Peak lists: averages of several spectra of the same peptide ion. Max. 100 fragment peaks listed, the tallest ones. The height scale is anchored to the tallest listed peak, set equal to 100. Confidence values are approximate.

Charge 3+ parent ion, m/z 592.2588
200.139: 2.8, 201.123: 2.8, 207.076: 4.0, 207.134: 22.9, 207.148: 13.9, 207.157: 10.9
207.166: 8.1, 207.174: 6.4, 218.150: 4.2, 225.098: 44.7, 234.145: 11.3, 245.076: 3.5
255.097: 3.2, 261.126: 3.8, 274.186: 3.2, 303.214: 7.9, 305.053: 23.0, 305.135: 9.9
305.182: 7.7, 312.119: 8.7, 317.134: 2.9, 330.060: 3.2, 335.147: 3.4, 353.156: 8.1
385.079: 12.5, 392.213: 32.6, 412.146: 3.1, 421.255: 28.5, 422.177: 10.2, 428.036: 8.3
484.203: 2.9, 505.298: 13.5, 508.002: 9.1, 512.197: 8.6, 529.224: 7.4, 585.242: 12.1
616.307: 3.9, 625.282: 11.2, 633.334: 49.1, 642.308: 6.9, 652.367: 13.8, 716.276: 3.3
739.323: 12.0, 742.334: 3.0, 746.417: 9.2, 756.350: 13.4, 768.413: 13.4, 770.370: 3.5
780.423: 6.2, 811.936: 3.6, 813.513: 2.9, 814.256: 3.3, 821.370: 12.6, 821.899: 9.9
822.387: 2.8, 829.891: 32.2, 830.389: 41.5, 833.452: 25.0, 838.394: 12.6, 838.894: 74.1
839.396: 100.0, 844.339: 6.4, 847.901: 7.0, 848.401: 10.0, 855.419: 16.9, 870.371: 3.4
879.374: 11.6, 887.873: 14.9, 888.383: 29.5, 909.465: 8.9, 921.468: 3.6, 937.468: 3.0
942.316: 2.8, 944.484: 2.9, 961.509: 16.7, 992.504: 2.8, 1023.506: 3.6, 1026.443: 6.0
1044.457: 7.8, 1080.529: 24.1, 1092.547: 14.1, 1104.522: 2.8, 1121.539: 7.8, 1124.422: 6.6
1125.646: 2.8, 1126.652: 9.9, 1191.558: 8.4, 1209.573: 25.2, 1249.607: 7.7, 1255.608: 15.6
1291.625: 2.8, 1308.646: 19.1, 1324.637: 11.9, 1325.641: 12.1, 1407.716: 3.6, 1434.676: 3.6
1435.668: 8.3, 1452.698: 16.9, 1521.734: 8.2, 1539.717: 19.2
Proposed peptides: {"H[Phospho]SQSYMQSLPDFVR": 0.99}
PTMs: phosphorylation on H1 | Elemental formula: C74H112N21O26PS | Calculated monoisotopic mass: 1773.7546 Da | Source protein: Acetolactate synthase isozyme 3 large subunit (ilvI, P00893) | Residues: 493-506 | Residues the ladder does not order: H1-S4, P10-D11, V13-R14
Peak labels: 274.19 y2, 421.26 y3, 616.31 y5-NH3, 633.33 y5, 746.42 y6, 770.37 y13-H2O(2+), 814.26 b6, 833.45 y7, 887.87 precursor(2+), 888.38 precursor(2+) M+1, 942.32 b7, 944.48 y8-NH3, 961.51 y8, 1092.55 y9, 1124.42 b9-H2O, 1255.61 y10, 1324.64 y11-H2O, 1325.64 y11-H2O M+1, 1452.70 y12-H2O, 1539.72 y13-H2O

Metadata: The biological material was derived from Escherichia coli. Fragment ions were generated by HCD.